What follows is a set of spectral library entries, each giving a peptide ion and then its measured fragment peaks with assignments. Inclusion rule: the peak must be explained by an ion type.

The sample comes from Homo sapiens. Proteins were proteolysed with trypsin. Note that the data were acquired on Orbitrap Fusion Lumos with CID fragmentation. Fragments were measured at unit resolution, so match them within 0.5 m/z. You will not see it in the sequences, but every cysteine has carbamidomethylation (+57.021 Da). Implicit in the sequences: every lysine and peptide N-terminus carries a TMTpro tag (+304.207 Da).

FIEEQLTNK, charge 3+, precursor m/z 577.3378
451.27	682	y1
454.12	55	y5²⁺
518.86	747	y6²⁺
532.85	32	b6²⁺
571.30	176	prec-H2O³⁺
583.23	132	y7²⁺ or b7²⁺
640.23	999	b8²⁺ or y8²⁺
694.39	201	b3
907.37	76	y5
908.51	34	y5 isotope
1036.48	74	y6
ID confidence: 95%

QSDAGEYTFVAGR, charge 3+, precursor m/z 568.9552
232.09	213	y2
303.10	249	y3
325.77	77	y6²⁺
353.63	58	b4²⁺
382.28	124	b5²⁺
398.26	95	y7-H2O²⁺
402.18	469	y4
407.25	218	y7²⁺
433.22	77	b1
437.72	114	b6-H2O²⁺
446.70	327	b6²⁺
462.76	53	y8-H2O²⁺
500.33	98	y9²⁺
528.24	559	b7²⁺
549.21	584	y5
562.85	849	prec-H2O³⁺
578.64	306	b8²⁺
635.15	123	b3
643.29	802	b9-H2O²⁺
650.32	486	y6
651.41	57	y6 isotope
652.20	165	b9²⁺
701.82	725	b10²⁺
706.22	220	b4
737.34	999	b11²⁺
763.37	67	b5
795.24	78	y7-H2O
813.28	346	y7
892.33	395	b6
ID confidence: 99%

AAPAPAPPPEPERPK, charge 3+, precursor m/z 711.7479
376.14	93	b1
447.23	167	b2
451.28	26	y1
465.65	104	y5²⁺
579.02	59	y7²⁺
615.37	161	b4
627.69	144	y8²⁺
676.04	999	y9²⁺
759.86	126	y11²⁺
783.33	250	b6
784.30	95	b6 isotope
795.58	28	y12²⁺
844.29	311	y13²⁺
879.99	123	y14²⁺
1253.69	57	y8
1254.64	54	y8 isotope
1350.73	51	y9
ID confidence: 99%

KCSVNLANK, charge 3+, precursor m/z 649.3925
369.06	281	b1²⁺
451.30	273	y1
542.28	589	b4²⁺
565.22	580	y2
599.35	999	b5²⁺
605.15	79	y8²⁺
636.16	339	y3
643.52	773	prec-H2O³⁺
655.71	159	b6²⁺
691.38	857	b7²⁺
737.44	155	b1
748.35	179	b8²⁺
749.17	330	y4
863.49	236	y5
897.68	87	b2
1209.57	209	y8
ID confidence: 99%

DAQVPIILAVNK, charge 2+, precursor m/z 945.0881
420.22	157	b1
451.23	159	y1
565.24	236	y2
619.18	432	b3
664.36	139	y3
690.30	131	a4
718.37	786	b4
735.34	204	y4
831.38	98	y5-NH3
848.46	241	y5
928.43	275	b6
929.55	147	b6 isotope
936.20	309	prec-H2O²⁺
1041.56	191	b7
1154.61	190	b8
1171.75	999	y8
1172.83	203	y8 isotope
1225.68	88	b9
1270.69	172	y9
1324.75	207	b10
1438.69	97	b11
1469.81	142	y11
ID confidence: 99%